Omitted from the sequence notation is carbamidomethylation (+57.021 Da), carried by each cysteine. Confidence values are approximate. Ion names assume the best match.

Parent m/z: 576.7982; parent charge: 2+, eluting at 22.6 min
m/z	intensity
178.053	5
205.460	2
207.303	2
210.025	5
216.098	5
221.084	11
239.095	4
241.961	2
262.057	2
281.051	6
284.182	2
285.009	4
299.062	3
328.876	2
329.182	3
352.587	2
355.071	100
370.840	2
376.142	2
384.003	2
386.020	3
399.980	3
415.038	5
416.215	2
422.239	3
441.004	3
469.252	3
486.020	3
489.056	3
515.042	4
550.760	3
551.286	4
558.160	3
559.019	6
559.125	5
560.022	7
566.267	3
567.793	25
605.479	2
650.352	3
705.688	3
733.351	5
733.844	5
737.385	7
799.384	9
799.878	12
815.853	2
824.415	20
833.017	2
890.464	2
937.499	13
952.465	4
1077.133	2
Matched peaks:
y3+ +FQK: 422.239
y4+ +E: 551.286
y5+ +V: 650.352
y6+ +S: 737.385
y7+ +S: 824.415
y8+ +L: 937.499
y8++: 469.252
b2+ +NT: 216.098
b3+ +L: 329.182
b4+ +S: 416.215
precursor-H2O++: 567.793
Putative peptide: NTLSSVEFQK (very high, 99%)
Mods: none | Calculated monoisotopic mass: 1151.5823 Da | Precursor mass error: -0.4 ppm | Intensity explained: 25% | Bonds covered: 6 of 9 | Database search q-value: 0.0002 | Stretches of unproven order: N1-T2, F8-K10

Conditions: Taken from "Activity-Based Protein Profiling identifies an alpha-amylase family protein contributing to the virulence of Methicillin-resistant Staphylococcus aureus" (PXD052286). The origin of the sample is Staphylococcus aureus. Sample conditions: strain: USA300 JE2; material: cells; medium: tryptic soy agar with 100 mM MgCl2; time: 24 h growth; extract: streptavidin enrichment of probe-labelled proteins. Cleaved with trypsin. Mass spectrometer LTQ Orbitrap, fragmentation CID.